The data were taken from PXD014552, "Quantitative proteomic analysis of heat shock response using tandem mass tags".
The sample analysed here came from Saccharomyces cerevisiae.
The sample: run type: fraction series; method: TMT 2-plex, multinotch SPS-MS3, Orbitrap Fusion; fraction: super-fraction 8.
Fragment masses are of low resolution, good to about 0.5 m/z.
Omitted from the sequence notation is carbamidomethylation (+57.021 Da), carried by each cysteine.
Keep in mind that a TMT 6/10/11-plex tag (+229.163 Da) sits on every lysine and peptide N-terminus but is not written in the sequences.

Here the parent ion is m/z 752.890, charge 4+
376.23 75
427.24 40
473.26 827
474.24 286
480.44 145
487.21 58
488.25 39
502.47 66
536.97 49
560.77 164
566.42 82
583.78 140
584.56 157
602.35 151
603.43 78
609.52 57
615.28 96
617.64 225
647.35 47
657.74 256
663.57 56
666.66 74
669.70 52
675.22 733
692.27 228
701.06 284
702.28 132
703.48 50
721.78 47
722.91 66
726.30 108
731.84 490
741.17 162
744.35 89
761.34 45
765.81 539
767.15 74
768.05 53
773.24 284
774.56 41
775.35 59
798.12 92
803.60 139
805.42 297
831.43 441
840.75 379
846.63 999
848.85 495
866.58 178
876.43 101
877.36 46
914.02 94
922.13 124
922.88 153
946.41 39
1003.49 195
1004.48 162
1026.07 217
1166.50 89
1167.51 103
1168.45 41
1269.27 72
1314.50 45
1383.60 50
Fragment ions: y(1) 376.23, y(2) 473.26, y(2) isotope 474.24, y(4)++ 480.44, b(8)++ 583.78, y(3) 602.35, y(3) isotope 603.43, y(11)+++ 615.28, y(6)++ 617.64, b(9)++ 657.74, y(7)++ 675.22, b(10)++ 701.06, y(8)++ 731.84, b(11)++ 774.56, y(9)++ 805.42, y(10)++ 848.85, y(11)++ 922.13, b(7) or y(12)++ 1003.49, b(8) 1166.50
What it could be: {"VEMIGDEYFSFLDNCKEPK": "99%"}
Modified residues: only the fixed ones; Formula: C127[13C]12H213N26[15N]3O40S2; Protein match: T-complex protein 1 subunit gamma (CCT3, P39077); Organism: Saccharomyces cerevisiae